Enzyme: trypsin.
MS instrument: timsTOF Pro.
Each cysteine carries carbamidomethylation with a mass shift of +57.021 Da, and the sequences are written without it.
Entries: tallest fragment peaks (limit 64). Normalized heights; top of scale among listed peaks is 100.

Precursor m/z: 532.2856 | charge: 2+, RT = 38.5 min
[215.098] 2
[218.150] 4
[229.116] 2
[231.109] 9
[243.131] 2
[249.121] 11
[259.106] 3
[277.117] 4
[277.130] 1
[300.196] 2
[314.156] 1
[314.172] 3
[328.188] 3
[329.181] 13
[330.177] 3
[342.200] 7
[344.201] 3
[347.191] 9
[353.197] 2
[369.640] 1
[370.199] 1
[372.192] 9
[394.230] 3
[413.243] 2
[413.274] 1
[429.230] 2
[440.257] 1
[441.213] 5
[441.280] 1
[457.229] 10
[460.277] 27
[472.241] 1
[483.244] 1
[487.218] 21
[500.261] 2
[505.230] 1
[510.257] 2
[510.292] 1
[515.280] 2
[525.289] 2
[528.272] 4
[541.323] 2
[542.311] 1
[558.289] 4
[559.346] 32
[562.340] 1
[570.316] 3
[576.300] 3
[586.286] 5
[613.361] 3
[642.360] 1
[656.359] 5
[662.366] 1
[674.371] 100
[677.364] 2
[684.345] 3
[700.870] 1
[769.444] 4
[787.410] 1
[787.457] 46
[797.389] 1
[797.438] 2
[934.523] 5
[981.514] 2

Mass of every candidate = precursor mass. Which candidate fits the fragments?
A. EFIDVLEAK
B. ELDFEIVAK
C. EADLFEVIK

Answer: A
Matched b and y ion counts: 10 for A, 5 for B and 1 for C.

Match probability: 99%
Ions assigned: 674.371 is y(6), 787.457 is y(7), 559.346 is y(5), 460.277 is y(4), 487.218 is b(4)-H2O, 329.181 is y(3)-H2O, 249.121 is a(2), 457.229 is DVLE internal, 347.191 is y(3), 372.192 is b(3)-H2O, 342.200 is VLE internal, 586.286 is b(5)-H2O, 934.523 is y(8), 656.359 is y(6)-H2O, 277.117 is b(2), 769.444 is y(7)-H2O, 218.150 is y(2), 328.188 is IDV internal, 259.106 is b(2)-H2O, 314.172 is LEA internal, 394.230 is y(7)^2, 229.116 is ID internal, 542.311 is y(5)-NH3, 505.230 is b(4)